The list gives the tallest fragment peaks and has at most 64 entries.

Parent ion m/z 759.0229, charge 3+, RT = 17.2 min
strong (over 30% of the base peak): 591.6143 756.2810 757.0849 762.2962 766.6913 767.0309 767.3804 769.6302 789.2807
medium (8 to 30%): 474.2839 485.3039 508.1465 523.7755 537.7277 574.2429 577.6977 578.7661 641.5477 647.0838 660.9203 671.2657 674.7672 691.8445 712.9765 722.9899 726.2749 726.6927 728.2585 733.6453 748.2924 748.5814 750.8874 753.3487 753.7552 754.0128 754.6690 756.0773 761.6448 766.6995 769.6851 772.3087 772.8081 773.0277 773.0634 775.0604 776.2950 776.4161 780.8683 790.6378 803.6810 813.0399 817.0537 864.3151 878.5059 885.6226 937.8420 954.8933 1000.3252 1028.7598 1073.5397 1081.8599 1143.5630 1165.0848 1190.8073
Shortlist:
  HHQEEDAGPTQPS(+79.97)PAKPQLK - low, 55%
  IS(+79.97)C(+57.02)AGPQTYREHLGGQKHR - very low, 5%
Measured neutral mass: 2274.047 Da
Labelled peaks (top candidate): y4 = 485.3039; prec-NH3(3+) = 753.3487; b6 = 776.2950; y9-H3PO4(2+) = 474.2839

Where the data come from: Sample species: Homo sapiens. Sample conditions: strain: HEK293T; material: cell lysate; extract: TiO2 phosphopeptide enrichment. Proteolytic enzyme: trypsin.